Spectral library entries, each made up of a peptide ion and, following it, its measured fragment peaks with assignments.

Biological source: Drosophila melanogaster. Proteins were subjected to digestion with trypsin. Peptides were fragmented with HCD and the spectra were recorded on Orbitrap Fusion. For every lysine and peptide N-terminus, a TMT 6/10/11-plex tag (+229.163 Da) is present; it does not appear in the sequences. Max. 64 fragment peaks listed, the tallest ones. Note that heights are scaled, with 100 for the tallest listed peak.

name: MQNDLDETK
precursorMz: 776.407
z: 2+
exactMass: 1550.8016
productMz: [158.0447,159.0763,173.1494,176.1595,186.1527,188.1594,203.1388,212.1028,230.1698,241.0816,252.0975,259.0920,269.0764,270.1081,287.0869,312.1185,330.1289,333.2152,352.1133,361.2101,370.1239,376.2752,380.1083,381.1399,388.1345,398.1188,399.1505,416.1293,461.2739,477.3229,487.1665,489.2687,506.2952,556.1880,575.3168,588.3550,603.3119,606.3656,621.3215,646.3541,701.3121,718.3389,721.3926,754.3948,767.4023,767.8962,831.4229,834.4767,929.4230,946.4496,949.5035,1047.4954,1063.5464,1075.4919,1174.5793,1176.5394,1191.6046,1194.5507,1322.6458,1376.6625,1379.6678,1393.6823,1394.6825,1396.6897]
RelativeIntensity: [24,5,4,6,4,7,5,4,100,18,6,48,4,9,59,4,4,22,4,37,4,28,5,9,4,10,5,66,7,32,13,24,4,11,5,9,12,48,3,5,4,66,20,4,8,17,11,31,4,49,9,4,12,16,7,6,8,6,8,7,5,18,30,23]
label: [null,null,null,null,null,null,null,null,"tag ion",null,null,null,null,null,null,null,null,"a1",null,"b1",null,"y1",null,null,null,null,null,null,"a2","y2",null,"b2",null,null,"a3","y3-H2O","b3","y3",null,null,"b4-NH3","b4","y4",null,"prec-H2O++","prec-NH3++","b5","y5","b6-NH3","b6","y6","a7","y7","b7","y8-NH3","b8","y8",null,null,null,null,null,null,null]
Match probability: 0.99

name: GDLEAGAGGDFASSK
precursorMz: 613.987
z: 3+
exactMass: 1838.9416
productMz: [120.0807,158.0923,186.0871,191.1177,219.1126,230.0769,230.1699,235.1074,248.1804,263.1022,274.1182,301.1138,320.1236,322.6757,331.1396,340.1246,349.1501,349.1890,358.1354,358.1942,376.2751,377.1450,377.6995,386.7050,402.1771,402.2180,413.2180,422.2235,429.1723,445.2967,450.7344,463.3072,487.3074,514.3182,515.3022,527.7533,532.3287,549.3369,550.3392,560.3234,581.8152,603.3661,616.3500,621.3764,626.3342,644.3448,687.3873,697.3715,715.3823,744.4088,754.3932,768.4454,772.4036,815.4461,825.4303,843.4410,883.4727,900.4626,940.4942,957.4841,997.5156,1000.5264,1054.5007,1072.5106]
RelativeIntensity: [47,2,3,5,3,11,17,6,2,3,2,8,2,4,2,3,2,2,6,14,28,1,2,15,2,18,2,4,4,2,2,42,2,4,17,6,5,3,100,2,2,7,8,58,2,61,6,3,28,2,9,13,61,8,2,21,4,8,3,5,4,2,2,49]
label: ["imm F",null,"int. GAG","int. FA-CO","int. FA","int. GGD","tag ion","int. DF-CO",null,"int. DF",null,"int. AGGD","int. GDF",null,null,null,null,null,null,null,"y1","int. GGDF",null,null,null,"b2",null,null,null,"y2-H2O",null,"y2","a3",null,"b3",null,"y3-H2O",null,"y3",null,null,"y4-H2O","a4","y4","b4-H2O","b4","a5","b5-H2O","b5","a6","b6-H2O","y5","b6","a7","b7-H2O","b7","y6","b8","y7","b9","y8",null,"b10-H2O","b10"]
Match probability: 0.99

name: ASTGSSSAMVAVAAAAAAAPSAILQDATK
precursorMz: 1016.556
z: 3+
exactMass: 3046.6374
productMz: [120.0805,171.1123,183.1487,214.1178,230.1695,238.1176,242.1491,256.1283,285.1548,341.2167,343.2527,369.2115,376.2744,386.1943,386.2950,395.1995,430.7176,439.7229,477.3220,494.2462,505.2430,505.3156,545.7718,548.3589,554.7770,575.3365,576.7993,581.2898,590.2956,618.4008,633.3370,639.8294,642.4005,657.3093,663.3849,675.3479,687.3492,705.4316,710.8673,711.3694,720.3710,746.3850,789.3921,791.4434,807.4031,860.4281,878.4396,893.5118,904.5276,964.5496,1009.4789,1035.5844,1058.5172,1088.6498,1108.5479,1175.6793,1179.5831,1254.7234,1272.7319,1278.6510,1343.7694,1349.6898,1414.8060,1485.8401]
RelativeIntensity: [7,5,4,6,30,4,9,9,4,6,7,9,33,6,21,6,26,29,13,8,44,7,4,33,76,10,4,4,100,4,4,56,4,14,17,35,8,5,10,13,6,6,6,20,6,4,38,5,22,6,44,4,6,5,18,5,19,4,55,6,12,4,9,4]
label: [null,null,null,"int. AAA","tag ion","int. APS-H2O","int. AVA","int. APS","int. AAAA","int. VAVA",null,"int. PSAI","y1",null,null,null,null,null,"y2",null,null,null,null,"y3",null,null,null,null,null,null,"b5",null,null,null,"y4",null,null,null,null,null,"b6",null,"b7-H2O","y5","b7","b8-H2O","b8",null,"y6",null,"b9",null,null,"y8","b10","y9","b11","y10-H2O","y10","b12","y11","b13","y12","y13"]
Match probability: 0.99

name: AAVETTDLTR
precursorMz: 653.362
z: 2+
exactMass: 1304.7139
productMz: [158.0921,174.0547,175.1186,186.1525,188.1593,230.1697,259.1394,273.2117,276.1659,301.2065,319.2170,331.2170,344.2486,372.2239,372.2433,376.1605,383.7173,389.2496,416.2332,443.3168,471.3116,475.2288,487.2704,504.2767,565.3104,572.3593,588.3185,600.3542,616.3126,631.3495,644.3580,683.3914,687.3496,691.3508,701.4016,706.3716,787.4135,802.4495,815.4082,820.3938,835.4144,891.4302,899.4658,914.4769,917.4138,917.4758,931.5035,934.4825,960.4518,989.4308,1005.5192,1006.4569,1030.5597,1076.5560,1077.4935,1104.5624,1106.5747,1130.5729,1147.5922,1148.5287,1148.5925,1149.5283,1150.5997,1151.5370]
RelativeIntensity: [13,8,58,5,7,76,14,29,6,44,18,4,16,5,32,38,7,70,82,7,27,5,8,5,17,5,4,34,21,11,6,5,14,21,13,18,6,5,24,5,10,100,6,5,5,71,5,12,8,5,22,29,8,15,8,5,4,5,24,9,44,17,38,16]
label: ["y1-NH3",null,"y1",null,null,"tag ion","y2-NH3","a1","y2","b1",null,null,"a2","y3-NH3","b2",null,null,"y3",null,"a3","b3",null,null,"y4",null,"a4",null,"b4",null,null,"prec-H2O++","b5-H2O",null,null,"b5","y6",null,"b6",null,null,"y7",null,"b7-H2O",null,null,"b7",null,"y8",null,null,"y9",null,"b8",null,null,null,null,null,null,null,null,null,null,null]
Match probability: 0.99

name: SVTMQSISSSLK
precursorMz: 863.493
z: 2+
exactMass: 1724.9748
productMz: [173.1491,173.3891,175.1184,175.1560,176.1592,186.1526,188.1592,230.1695,248.1799,273.2112,287.1909,288.2017,289.2062,317.2010,343.2524,367.2279,376.2742,388.2744,398.2588,416.2690,473.2902,473.3268,489.3228,489.3576,499.3065,517.3165,523.3422,576.3900,620.3616,630.3453,648.3564,663.4220,665.3836,735.4206,748.4197,750.4534,758.4579,776.4149,835.4508,841.9809,845.4371,854.4855,854.9853,948.5363,950.5698,958.5195,959.5226,976.5298,1061.6044,1063.5607,1078.6270,1209.6685,1219.6162,1220.6166,1237.6230,1310.7135,1311.7155,1333.6981,1496.8130,1497.8209,1551.8298,1567.8528,1568.8531,1569.8524]
RelativeIntensity: [4,3,9,3,7,5,9,100,7,4,3,4,10,36,4,3,47,14,3,26,6,4,4,13,5,33,5,15,7,5,18,14,7,3,5,31,3,24,4,3,8,6,9,4,18,4,4,9,4,6,8,7,4,4,4,9,9,4,3,5,4,5,12,13]
label: [null,null,null,null,null,null,null,"tag ion",null,null,null,null,"a1","b1",null,null,"y1","a2","b2-H2O","b2",null,null,"a3","y2","b3-H2O","b3",null,"y3","a4","b4-H2O","b4","y4",null,null,"a5","y5",null,"b5",null,null,"b6-H2O","prec-H2O++","prec-NH3++","a7","y7","b7-H2O","b7-H2O 13C","b7","y8-NH3","b8","y8","y9","b10-H2O","b10-H2O 13C","b10","y10","y10 13C",null,null,null,null,null,null,null]
Match probability: 0.99

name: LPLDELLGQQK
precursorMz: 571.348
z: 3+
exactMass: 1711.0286
productMz: [120.0805,136.0753,169.0603,171.1123,175.1072,186.0867,200.1387,220.6566,228.1334,230.1694,240.0970,243.6647,244.1566,245.0759,281.1121,297.1183,297.1545,299.1705,299.6725,307.6935,315.2581,319.6696,326.1696,336.6960,338.1696,343.2529,376.2742,416.2694,440.3054,455.2117,457.2947,486.3215,487.3061,489.3581,491.3008,504.3324,553.3892,563.3370,603.4005,615.3633,619.3626,620.3664,632.3905,657.4480,668.4158,672.3854,677.3796,683.4626,689.4119,716.4841,720.4208,733.4504,748.4167,769.4629,797.4579,802.4957,804.4877,829.5679,882.5472,910.5420,916.5998,1023.6248,1024.6265,1081.6486]
RelativeIntensity: [10,3,3,2,4,7,4,2,4,28,3,3,3,7,3,2,5,2,7,7,8,2,4,4,2,37,57,2,2,5,2,4,16,5,2,46,15,3,10,9,2,4,12,2,47,13,9,4,58,7,3,4,12,11,100,11,3,2,9,38,9,4,5,3]
label: [null,null,null,"int. LG",null,"int. GQ",null,null,null,"tag ion",null,null,"y2-NH3++","int. DE",null,null,null,"int. LGQ",null,null,"a1",null,"int. PLD","y4-NH3++",null,"b1","y1",null,"b2","int. PLDE",null,"y2-H2O","y2-NH3",null,null,"y2","b3",null,null,"y3-NH3",null,null,"y3",null,"b4","y4-NH3",null,null,"y4",null,null,null,null,"a5","b5","y5",null,null,"a6","b6",null,"b7","b7 13C",null]
Match probability: 0.99